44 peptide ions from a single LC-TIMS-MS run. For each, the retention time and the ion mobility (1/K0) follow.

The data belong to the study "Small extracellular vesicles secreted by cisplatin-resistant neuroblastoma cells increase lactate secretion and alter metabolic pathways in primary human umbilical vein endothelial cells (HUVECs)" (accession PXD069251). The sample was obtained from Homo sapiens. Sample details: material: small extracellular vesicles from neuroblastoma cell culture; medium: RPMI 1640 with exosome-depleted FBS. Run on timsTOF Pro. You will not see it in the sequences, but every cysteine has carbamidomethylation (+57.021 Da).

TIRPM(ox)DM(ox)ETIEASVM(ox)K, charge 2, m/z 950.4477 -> 1/K0 1.126, RT 19.3 min
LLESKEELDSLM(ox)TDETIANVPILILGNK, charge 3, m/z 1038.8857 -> 1/K0 1.061, RT 53.7 min
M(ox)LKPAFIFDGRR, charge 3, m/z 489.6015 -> 1/K0 0.829, RT 24.8 min
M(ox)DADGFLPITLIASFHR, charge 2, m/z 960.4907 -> 1/K0 1.158, RT 54.7 min
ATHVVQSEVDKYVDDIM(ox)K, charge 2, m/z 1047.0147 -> 1/K0 1.218, RT 27.7 min
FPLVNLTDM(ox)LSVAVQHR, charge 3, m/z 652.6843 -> 1/K0 0.924, RT 46.3 min
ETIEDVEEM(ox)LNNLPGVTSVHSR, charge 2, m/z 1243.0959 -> 1/K0 1.300, RT 44.6 min
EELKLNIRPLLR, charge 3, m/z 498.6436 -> 1/K0 0.830, RT 32.2 min
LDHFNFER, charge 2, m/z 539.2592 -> 1/K0 0.883, RT 20.1 min
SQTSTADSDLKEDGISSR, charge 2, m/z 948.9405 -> 1/K0 1.119, RT 14.7 min
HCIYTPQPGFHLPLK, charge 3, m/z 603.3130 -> 1/K0 0.874, RT 30.8 min
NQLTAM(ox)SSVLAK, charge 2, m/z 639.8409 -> 1/K0 0.945, RT 20.4 min
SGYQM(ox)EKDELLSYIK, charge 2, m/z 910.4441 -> 1/K0 1.163, RT 34.3 min
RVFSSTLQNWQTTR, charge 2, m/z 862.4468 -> 1/K0 1.086, RT 24.7 min
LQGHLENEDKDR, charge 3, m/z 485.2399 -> 1/K0 0.771, RT 7.8 min
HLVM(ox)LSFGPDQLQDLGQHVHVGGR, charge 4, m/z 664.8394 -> 1/K0 0.929, RT 38.4 min
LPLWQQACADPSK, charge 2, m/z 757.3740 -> 1/K0 1.034, RT 30.4 min
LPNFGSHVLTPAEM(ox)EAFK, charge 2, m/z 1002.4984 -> 1/K0 1.196, RT 35.1 min
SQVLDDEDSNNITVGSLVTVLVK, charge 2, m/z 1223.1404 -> 1/K0 1.316, RT 54.0 min
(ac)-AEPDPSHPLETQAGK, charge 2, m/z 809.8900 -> 1/K0 1.044, RT 20.4 min
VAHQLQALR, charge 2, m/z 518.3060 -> 1/K0 0.862, RT 12.0 min
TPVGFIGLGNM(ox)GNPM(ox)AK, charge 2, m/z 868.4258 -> 1/K0 1.092, RT 32.5 min
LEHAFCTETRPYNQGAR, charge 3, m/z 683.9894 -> 1/K0 0.909, RT 14.4 min
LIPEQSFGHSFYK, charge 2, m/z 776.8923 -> 1/K0 1.059, RT 28.0 min
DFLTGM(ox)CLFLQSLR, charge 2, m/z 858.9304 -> 1/K0 1.091, RT 53.2 min
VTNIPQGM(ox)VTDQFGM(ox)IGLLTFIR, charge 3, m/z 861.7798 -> 1/K0 1.081, RT 56.8 min
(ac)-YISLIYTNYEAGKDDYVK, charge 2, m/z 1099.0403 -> 1/K0 1.302, RT 46.2 min
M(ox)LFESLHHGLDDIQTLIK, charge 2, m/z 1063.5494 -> 1/K0 1.251, RT 44.4 min
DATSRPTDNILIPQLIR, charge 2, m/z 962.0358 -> 1/K0 1.155, RT 42.3 min
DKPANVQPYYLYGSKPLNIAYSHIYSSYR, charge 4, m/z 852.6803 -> 1/K0 1.071, RT 39.2 min
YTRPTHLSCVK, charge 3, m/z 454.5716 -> 1/K0 0.815, RT 9.9 min
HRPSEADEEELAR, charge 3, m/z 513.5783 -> 1/K0 0.825, RT 10.1 min
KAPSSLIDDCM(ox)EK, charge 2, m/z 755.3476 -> 1/K0 1.007, RT 14.7 min
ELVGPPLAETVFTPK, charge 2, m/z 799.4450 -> 1/K0 1.108, RT 44.3 min
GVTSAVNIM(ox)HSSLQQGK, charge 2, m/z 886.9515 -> 1/K0 1.143, RT 18.3 min
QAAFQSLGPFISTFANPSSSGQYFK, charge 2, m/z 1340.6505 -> 1/K0 1.353, RT 54.9 min
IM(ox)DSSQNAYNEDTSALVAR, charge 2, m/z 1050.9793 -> 1/K0 1.154, RT 25.1 min
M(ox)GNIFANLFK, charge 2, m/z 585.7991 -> 1/K0 0.894, RT 46.3 min
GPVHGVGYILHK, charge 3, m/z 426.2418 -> 1/K0 0.743, RT 17.2 min
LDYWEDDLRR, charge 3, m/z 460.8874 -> 1/K0 0.758, RT 26.9 min
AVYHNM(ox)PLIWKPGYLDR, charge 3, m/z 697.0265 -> 1/K0 0.952, RT 30.0 min
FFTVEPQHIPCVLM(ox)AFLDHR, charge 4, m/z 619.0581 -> 1/K0 0.873, RT 53.6 min
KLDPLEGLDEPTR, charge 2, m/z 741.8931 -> 1/K0 0.998, RT 29.1 min
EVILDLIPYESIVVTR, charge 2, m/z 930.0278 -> 1/K0 1.131, RT 57.1 min